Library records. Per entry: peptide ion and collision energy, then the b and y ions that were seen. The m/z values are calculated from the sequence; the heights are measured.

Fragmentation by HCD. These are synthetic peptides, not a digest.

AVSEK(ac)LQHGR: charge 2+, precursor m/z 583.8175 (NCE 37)
171.1128(29%) (b2)
175.1190(10%) (y1)
232.1404(26%) (y2)
258.1448(7%) (b3)
369.1993(35%) (y3)
387.1874(22%) (b4)
390.7274(18%) (y6^2+)
455.2487(6%) (y7^2+)
497.2579(40%) (y4)
498.7647(36%) (y8^2+)
548.2989(5%) (y9^2+)
557.2930(2%) (b5)
610.3420(55%) (y5)
780.4475(43%) (y6)
909.4901(23%) (y7)
996.5221(100%) (y8)

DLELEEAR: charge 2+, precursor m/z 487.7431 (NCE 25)
175.1190(4%) (y1)
229.1183(54%) (b2)
246.1561(11%) (y2)
309.1663(1%) (y5^2+)
358.1609(30%) (b3)
373.6876(2%) (y6^2+)
375.1987(15%) (y3)
430.2296(2%) (y7^2+)
471.2449(4%) (b4)
504.2412(44%) (y4)
600.2875(1%) (b5)
617.3253(78%) (y5)
746.3679(100%) (y6)

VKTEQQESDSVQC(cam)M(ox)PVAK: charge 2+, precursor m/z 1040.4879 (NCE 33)
147.1128(6%) (y1)
218.1499(31%) (y2)
228.1707(28%) (b2)
329.2183(14%) (b3)
414.2711(100%) (y4)
458.2609(14%) (b4)
561.3065(14%) (y5)
586.3195(8%) (b5)
680.3230(6%) (b12^2+)
714.3781(14%) (b6)
721.3372(17%) (y6)
760.3383(6%) (b13^2+)
833.8560(8%) (b14^2+)
843.4207(19%) (b7)
849.3958(17%) (y7)
930.4527(6%) (b8)
931.9166(6%) (b16^2+)
990.9537(22%) (y17^2+)
1035.4962(28%) (y9)
1045.4796(22%) (b9)
1132.5117(11%) (b10)
1150.5231(11%) (y10)
1231.5801(19%) (b11)
1237.5552(22%) (y11)
1359.6387(11%) (b12)
1366.5978(19%) (y12)
1494.6562(17%) (y13)
1622.7148(8%) (y14)
1666.7047(19%) (b14)
1751.7574(6%) (y15)
1852.8052(6%) (y16)

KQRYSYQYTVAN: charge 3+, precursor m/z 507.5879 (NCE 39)
133.0608(100%) (y1)
204.0979(21%) (y2)
332.1823(1%) (b5^2+)
413.2619(3%) (b3)
413.7140(8%) (b6^2+)
477.7432(23%) (b7^2+)
559.2749(10%) (b8^2+)
576.3253(2%) (b4)
609.7988(4%) (b9^2+)
663.3573(3%) (b5)
826.4206(9%) (b6)
954.4792(12%) (b7)
1117.5425(2%) (b8)

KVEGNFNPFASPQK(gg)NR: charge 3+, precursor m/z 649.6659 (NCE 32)
175.1190(10%) (y1)
228.1707(5%) (b2)
289.1619(6%) (y2)
357.2133(5%) (b3)
378.7092(44%) (y5^2+)
395.1981(21%) (b7^2+)
422.2252(12%) (y6^2+)
443.7245(11%) (b8^2+)
528.2776(10%) (b5)
531.2997(6%) (y3)
579.8044(13%) (y9^2+)
659.3583(13%) (y4)
675.3461(20%) (b6)
756.4111(100%) (y5)
789.3890(100%) (b7)
843.4431(69%) (y6)
914.4802(73%) (y7)
1033.5101(5%) (b9)
1061.5487(13%) (y8)
1158.6014(20%) (y9)

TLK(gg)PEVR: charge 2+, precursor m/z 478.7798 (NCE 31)
175.1190(8%) (y1)
215.1390(7%) (b2)
274.1874(21%) (y2)
371.7140(19%) (y5^2+)
403.2299(2%) (y3)
428.2560(5%) (y6^2+)
457.2769(27%) (b3)
500.2827(100%) (y4)
742.4206(51%) (y5)
855.5047(2%) (y6)

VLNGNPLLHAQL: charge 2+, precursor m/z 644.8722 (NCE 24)
132.1019(54%) (y1)
213.1598(70%) (b2)
260.1605(13%) (y2)
327.2027(17%) (b3)
384.2242(11%) (b4)
468.2565(24%) (y4)
498.2671(26%) (b5)
515.2957(13%) (b10^2+)
538.7960(26%) (y10^2+)
595.3380(24%) (y11^2+)
791.4774(100%) (y7)
905.5203(17%) (y8)
958.5469(11%) (b9)
962.5418(28%) (y9)
1076.5847(67%) (y10)

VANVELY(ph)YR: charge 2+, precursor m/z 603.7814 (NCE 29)
171.1128(36%) (b2)
175.1190(7%) (y1)
285.1557(79%) (b3)
338.1823(10%) (y2)
384.2242(15%) (b4)
461.7072(6%) (y6^2+)
513.2667(4%) (b5)
518.7286(5%) (y7^2+)
554.2472(3%) (y8^2+)
581.2119(43%) (y3)
694.2960(97%) (y4)
823.3386(100%) (y5)
922.4070(68%) (y6)
1036.4500(70%) (y7)
1107.4871(26%) (y8)